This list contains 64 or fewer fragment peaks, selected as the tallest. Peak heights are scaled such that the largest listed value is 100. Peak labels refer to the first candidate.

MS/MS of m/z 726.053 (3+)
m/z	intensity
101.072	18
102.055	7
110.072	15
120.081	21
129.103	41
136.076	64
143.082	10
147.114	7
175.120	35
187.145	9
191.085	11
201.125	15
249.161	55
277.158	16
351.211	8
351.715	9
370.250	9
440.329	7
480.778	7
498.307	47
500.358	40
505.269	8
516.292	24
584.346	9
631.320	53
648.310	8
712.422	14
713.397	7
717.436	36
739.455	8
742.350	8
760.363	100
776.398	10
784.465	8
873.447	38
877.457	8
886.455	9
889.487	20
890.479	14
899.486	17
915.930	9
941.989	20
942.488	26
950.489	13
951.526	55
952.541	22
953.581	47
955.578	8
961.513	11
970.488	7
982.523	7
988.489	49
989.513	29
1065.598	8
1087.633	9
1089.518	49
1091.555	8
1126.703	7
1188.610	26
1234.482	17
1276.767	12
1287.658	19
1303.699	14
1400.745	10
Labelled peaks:
175.120  y1+ +R
516.292  y4+ +NNL
631.320  y5+ +D
760.363  y6+ +E
873.447  y7+ +I
988.489  y8+ +D
1089.518  y9+ +T
1287.658  y11+ +VV
1400.745  y12+ +L
886.455  y16++
950.489  y17++ +Q
277.158  b2+ +LY
648.310  b6+
776.398  b7+ +K
889.487  b8+ +L
1087.633  b10+ +VV
1303.699  b12+ +TD
742.350  y6-H2O+
877.457  y16-H2O++
941.989  y17-NH3++
249.161  a2+
201.125  int(VT)
370.250  int(GAKL)
101.072  Q immonium
102.055  E immonium
136.076  Y immonium
942.488  y17-NH3++ isotope
ID: LYQDGAKLVVTDIEDNNLR - high, 99%
Modifications: none
Bonds covered: 12 of 18
Measured neutral mass: 2175.137 Da
Order not fixed by the main ion series: L1-Y2, D4-A6, N16-L18
Likely interfering peptide: RLLDLGAPDIIVR [z=2] - b4+ 498.307, y4+ 500.358, b7+ 739.455, b9+ 951.526, y9+ 953.581, b12+ 1276.767

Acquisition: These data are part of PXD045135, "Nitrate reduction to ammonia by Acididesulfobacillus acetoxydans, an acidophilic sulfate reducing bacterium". Derived from Acididesulfobacillus acetoxydans. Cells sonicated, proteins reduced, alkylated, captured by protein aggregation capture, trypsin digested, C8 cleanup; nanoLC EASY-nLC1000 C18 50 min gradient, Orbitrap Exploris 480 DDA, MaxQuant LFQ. Conditions of this sample: strain: DSM 29876; material: cells; medium: anoxic basal medium with glycerol and yeast extract; time: mid-exponential phase; treatment: nitrate as electron acceptor (20 mM nitrate). The peptides come from proteins digested with trypsin. Setup: Orbitrap Exploris 480, HCD.